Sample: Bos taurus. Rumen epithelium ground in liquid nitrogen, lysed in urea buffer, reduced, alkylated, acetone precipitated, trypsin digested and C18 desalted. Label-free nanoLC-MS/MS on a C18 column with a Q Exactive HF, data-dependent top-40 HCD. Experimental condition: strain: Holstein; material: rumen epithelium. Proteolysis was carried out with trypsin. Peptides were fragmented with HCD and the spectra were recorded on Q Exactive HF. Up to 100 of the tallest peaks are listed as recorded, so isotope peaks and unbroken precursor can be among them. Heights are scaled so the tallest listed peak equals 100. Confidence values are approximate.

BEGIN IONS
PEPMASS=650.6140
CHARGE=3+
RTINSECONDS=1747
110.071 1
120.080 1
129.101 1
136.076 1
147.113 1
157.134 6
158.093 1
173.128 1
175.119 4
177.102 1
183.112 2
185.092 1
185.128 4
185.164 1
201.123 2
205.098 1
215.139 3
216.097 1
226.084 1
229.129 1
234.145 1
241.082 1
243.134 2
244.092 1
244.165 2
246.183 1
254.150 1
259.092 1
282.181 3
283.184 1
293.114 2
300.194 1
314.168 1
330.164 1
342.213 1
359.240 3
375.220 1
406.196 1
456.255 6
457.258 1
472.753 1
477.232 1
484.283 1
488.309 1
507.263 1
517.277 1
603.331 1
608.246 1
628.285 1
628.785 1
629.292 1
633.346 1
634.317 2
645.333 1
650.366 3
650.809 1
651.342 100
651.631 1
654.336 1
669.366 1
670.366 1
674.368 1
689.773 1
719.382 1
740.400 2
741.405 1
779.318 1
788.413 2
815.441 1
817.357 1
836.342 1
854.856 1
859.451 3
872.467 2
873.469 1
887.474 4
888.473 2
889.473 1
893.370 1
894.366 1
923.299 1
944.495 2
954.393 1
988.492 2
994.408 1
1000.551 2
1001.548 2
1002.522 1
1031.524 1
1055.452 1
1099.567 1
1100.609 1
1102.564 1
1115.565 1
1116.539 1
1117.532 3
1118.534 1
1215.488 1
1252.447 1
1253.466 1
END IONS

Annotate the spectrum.
y1 +R (175.119); y4 +PSP (456.255); y7 +MDD (817.357); y8 +H (954.393); y9 +T (1055.452); y10 +C[Carbamidomethyl] (1215.488); y10++ (608.246); y11++ +Y (689.773); b2 +LE (243.134); y1-NH3 (158.093); a2 (215.139); Imm-H (110.071); Imm-Y (136.076); y4 isotope (457.258)

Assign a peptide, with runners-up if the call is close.
LETDLYC[Carbamidomethyl]THMDDPSPR
Probability correct: 99%
Not ruled out: none

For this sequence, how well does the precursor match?
From the calculated m/z, 650.6171, an error of -4.8 ppm follows.

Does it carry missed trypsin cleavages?
The peptide contains none.

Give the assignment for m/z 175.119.
m/z 175.119 is assigned as y1, that is, the last residue (R), charge 1+.

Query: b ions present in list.
b2.